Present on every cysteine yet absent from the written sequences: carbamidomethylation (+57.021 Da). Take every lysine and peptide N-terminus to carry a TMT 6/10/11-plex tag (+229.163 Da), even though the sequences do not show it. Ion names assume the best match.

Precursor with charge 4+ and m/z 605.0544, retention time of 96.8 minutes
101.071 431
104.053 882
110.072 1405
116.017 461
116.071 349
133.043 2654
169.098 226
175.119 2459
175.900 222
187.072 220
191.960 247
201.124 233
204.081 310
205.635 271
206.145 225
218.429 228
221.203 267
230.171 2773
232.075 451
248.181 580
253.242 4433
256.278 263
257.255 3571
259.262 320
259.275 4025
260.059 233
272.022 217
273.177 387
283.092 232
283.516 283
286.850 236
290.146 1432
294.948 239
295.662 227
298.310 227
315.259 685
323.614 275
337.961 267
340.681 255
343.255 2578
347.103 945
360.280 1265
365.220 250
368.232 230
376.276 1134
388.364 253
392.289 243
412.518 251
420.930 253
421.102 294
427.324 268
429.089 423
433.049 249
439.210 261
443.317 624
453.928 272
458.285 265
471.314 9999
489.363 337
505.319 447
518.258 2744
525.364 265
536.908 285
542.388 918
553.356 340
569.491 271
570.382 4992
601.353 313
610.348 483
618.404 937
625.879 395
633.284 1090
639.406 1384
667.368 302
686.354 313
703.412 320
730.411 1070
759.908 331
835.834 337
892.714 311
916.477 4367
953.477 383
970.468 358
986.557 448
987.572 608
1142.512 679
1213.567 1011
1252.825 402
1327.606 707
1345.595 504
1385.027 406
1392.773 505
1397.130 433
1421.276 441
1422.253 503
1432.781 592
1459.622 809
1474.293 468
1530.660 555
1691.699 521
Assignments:
175.119,y1 +R
290.146,y2 +D
518.258,y4 +VE
633.284,y5 +D
343.255,b1 +L
471.314,b2 +Q
570.382,b3 +V
730.411,b4 +C
916.477,b6 +AD
553.356,b3-NH3
315.259,a1
443.317,a2
542.388,a3
187.072,int(AD)
204.081,int(CA-CO)
232.075,int(CA)
347.103,int(CAD)
601.353,int(AGDK)
610.348,int(DKH)
101.071,Q immonium
104.053,M immonium
110.072,H immonium
133.043,C(cam) immonium
230.171,whole tag
Matches:
- LQVCADMAGDKHDVEDR (almost certain, 99%)
Modifications: only the fixed ones | Formula: C94[13C]8H167N27[15N]2O34S2 | Mass error: +0.2 ppm | Matched intensity: 52% | Backbone bonds with an ion: 9 of 16 | Protein: Nesprin-1 (MGAL_10B088968, A0A8B6F2T3) | Organism: Mytilus galloprovincialis | Precursor neutral mass: 2416.188 Da | Order not fixed by the main ion series: A5-D6, M7-H12, V14-E15

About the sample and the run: Derived from Mytilus galloprovincialis. Experimental condition: run type: fraction series; material: gills; mixed conditions: control, solvent control (acetone) and TDCPP 10 µg/L at 7 and 28 days; extract: high pH reversed-phase peptide fraction; fraction: fraction 3. For digestion, trypsin was used. These spectra were measured on LTQ Orbitrap Elite.